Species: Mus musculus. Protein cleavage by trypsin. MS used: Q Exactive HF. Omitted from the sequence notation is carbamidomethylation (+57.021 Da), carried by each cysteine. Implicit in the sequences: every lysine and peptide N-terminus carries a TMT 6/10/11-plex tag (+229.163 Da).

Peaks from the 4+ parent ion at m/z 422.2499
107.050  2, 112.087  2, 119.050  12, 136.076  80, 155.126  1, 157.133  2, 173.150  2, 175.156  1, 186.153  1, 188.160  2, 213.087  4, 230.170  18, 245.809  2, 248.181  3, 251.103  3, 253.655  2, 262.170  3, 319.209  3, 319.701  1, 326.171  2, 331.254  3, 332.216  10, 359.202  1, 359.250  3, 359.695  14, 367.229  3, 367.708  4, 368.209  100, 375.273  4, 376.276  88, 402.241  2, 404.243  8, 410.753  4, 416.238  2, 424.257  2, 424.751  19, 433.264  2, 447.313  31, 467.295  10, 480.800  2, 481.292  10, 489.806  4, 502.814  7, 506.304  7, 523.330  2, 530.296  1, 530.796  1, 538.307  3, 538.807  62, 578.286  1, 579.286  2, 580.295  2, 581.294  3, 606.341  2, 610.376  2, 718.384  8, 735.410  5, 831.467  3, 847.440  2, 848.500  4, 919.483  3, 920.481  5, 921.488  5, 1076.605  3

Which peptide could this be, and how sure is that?
HRPDLIDYAK (99%)

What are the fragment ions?
- 368.209: b4²⁺
- 376.276: y1
- 136.076: immonium Y
- 538.807: b7²⁺
- 447.313: y2
- 424.751: b5²⁺
- 230.170: whole tag
- 359.695: b4-NH3²⁺
- 481.292: b6²⁺
- 718.384: b4-NH3
- 506.304: b2-NH3
- 735.410: b4
- 213.087: internal PD
- 848.500: b5
- 831.467: b5-NH3
- 1076.605: b7
- 367.229: b1
- 359.250: y1-NH3
- 262.170: b2²⁺
- 416.238: b5-NH3²⁺
- 610.376: y3
- 245.809: b4³⁺
- 253.655: b2-NH3²⁺
- 523.330: b2
- 326.171: internal PDL
- 112.087: immonium R-NH3
- 359.202: b4-H2O²⁺
- 530.796: b7-NH3²⁺ M+1
- 530.296: b7-NH3²⁺

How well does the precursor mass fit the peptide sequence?
The error is +2.3 ppm relative to the theoretical m/z of 422.2489.

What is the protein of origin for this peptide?
Alpha-actinin-3 (Actn3, O88990), residues 199 to 208.

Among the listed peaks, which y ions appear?
y1, y2 and y3.

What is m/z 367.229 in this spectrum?
You are looking at b1 at m/z 367.229, which corresponds to the first residue (H), charge 1+.